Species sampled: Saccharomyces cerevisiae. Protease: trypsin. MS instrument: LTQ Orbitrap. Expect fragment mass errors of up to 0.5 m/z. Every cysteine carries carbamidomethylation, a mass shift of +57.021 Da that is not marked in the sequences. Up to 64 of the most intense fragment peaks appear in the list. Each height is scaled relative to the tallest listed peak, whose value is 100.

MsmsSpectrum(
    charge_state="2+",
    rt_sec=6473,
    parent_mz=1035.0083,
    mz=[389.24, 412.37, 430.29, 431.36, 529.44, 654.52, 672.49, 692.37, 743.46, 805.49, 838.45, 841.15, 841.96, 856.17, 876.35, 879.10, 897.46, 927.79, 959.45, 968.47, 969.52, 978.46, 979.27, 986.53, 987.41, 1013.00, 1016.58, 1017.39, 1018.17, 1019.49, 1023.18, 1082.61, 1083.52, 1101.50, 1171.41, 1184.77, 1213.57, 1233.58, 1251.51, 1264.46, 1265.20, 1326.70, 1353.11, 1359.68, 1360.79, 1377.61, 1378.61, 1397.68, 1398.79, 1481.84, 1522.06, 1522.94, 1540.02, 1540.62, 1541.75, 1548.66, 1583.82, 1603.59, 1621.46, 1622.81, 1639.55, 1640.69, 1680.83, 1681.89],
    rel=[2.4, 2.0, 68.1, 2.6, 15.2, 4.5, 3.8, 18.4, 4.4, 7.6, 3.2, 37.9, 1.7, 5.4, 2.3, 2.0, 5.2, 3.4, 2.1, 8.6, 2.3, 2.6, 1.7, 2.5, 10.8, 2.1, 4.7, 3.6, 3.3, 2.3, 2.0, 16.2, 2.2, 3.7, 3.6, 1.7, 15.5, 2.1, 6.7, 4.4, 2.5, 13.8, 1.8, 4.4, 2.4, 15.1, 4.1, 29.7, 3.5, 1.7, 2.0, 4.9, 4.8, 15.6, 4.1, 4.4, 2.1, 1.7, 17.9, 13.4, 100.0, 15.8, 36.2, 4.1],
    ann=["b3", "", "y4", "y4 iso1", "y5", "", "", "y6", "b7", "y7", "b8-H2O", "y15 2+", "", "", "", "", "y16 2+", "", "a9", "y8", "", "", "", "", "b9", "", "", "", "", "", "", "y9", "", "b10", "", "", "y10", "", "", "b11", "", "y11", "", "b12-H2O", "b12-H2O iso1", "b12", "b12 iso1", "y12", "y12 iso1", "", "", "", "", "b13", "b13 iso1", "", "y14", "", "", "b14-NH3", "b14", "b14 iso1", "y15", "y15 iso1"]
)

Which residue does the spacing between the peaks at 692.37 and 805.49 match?
The spacing of 113.12 matches leucine or isoleucine (L/I), whose residue mass is 113.08.

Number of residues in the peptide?
It has 18 residues.

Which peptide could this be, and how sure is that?
DCIPSVALMNYIYVPGEK - confident, 99%

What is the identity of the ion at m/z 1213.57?
m/z 1213.57 is labelled y10, which refers to the last 10 residues (MNYIYVPGEK), charge 1+.

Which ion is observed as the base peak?
Identity of m/z 1639.55: b14 - the first 14 residues (DCIPSVALMNYIYV), charge 1+.